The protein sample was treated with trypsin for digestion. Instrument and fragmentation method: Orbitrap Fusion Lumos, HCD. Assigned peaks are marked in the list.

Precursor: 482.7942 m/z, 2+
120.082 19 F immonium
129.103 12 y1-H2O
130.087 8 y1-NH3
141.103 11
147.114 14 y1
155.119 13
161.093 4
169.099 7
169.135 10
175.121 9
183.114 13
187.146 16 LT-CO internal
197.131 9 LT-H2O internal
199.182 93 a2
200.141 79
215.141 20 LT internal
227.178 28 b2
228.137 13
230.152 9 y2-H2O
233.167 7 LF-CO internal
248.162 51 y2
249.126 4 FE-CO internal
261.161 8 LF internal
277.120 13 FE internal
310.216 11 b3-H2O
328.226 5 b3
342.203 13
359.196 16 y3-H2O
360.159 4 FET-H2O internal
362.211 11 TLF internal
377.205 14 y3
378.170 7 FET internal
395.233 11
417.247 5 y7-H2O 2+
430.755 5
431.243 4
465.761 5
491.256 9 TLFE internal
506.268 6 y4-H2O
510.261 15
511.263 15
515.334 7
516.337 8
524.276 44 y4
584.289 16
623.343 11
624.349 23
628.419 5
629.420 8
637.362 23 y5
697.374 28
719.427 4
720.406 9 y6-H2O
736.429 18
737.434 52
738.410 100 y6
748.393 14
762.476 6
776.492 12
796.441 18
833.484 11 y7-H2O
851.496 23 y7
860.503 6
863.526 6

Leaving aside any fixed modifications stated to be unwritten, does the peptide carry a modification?
None to report.

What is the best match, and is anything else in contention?
1. LLTLFETK, probability 99%

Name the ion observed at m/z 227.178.
The signal at m/z 227.178 corresponds to b2, namely the first 2 residues (LL), charge 1+.

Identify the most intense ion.
m/z 738.410 is y6: the last 6 residues (TLFETK), charge 1+.